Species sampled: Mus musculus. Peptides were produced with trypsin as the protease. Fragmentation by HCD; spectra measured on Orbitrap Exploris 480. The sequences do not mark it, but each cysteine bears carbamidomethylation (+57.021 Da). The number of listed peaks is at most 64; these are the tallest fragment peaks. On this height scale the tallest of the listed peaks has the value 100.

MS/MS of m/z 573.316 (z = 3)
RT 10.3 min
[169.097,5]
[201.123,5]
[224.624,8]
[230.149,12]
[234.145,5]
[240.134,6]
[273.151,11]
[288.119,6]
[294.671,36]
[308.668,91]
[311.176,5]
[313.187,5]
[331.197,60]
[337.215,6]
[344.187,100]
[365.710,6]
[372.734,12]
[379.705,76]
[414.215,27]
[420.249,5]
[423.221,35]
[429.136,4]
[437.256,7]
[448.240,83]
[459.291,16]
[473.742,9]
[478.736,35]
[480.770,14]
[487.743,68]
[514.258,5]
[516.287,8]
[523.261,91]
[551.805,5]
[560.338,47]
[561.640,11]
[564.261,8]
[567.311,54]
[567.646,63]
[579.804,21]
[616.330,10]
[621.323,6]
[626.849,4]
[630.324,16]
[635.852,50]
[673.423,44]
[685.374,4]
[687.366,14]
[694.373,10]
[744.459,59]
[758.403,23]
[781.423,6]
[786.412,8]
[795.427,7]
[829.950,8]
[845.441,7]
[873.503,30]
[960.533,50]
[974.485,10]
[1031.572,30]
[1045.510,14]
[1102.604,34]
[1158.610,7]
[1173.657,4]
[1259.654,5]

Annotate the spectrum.
234.145 y2 +SK; 331.197 y3 +P; 459.291 y4 +K; 230.149 y4^2; 560.338 y5 +T; 673.423 y6 +L; 337.215 y6^2; 744.459 y7 +A; 372.734 y7^2; 873.503 y8 +E; 437.256 y8^2; 960.533 y9 +S; 480.770 y9^2; 1031.572 y10 +A; 516.287 y10^2; 1102.604 y11 +A; 551.805 y11^2; 635.852 y13^2 +PA; 781.423 y16^2 +PGH; 448.240 b4; 224.624 b4^2; 273.151 b5^2 +P; 616.330 b6 +A; 308.668 b6^2; 687.366 b7 +A; 344.187 b7^2; 758.403 b8 +A; 379.705 b8^2; 845.441 b9 +S; 423.221 b9^2; 974.485 b10 +E; 487.743 b10^2; 1045.510 b11 +A; 523.261 b11^2; 1158.610 b12 +L; 579.804 b12^2; 1259.654 b13 +T; 630.324 b13^2; 694.373 b14^2 +K; 786.412 b16^2 +PS; 313.187 y3-H2O; 626.849 y13-H2O^2; 414.215 b9-H2O^2; 478.736 b10-H2O^2; 514.258 b11-H2O^2; 621.323 b13-H2O^2; 685.374 b14-H2O^2; 420.249 a4; 567.311 precursor-H2O^3; 567.646 precursor-NH3^3; 169.097 int PA; 240.134 int PAA; 288.119 int ASE

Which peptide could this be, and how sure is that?
RPGHPAAASEALTKPSK
How sure: near certain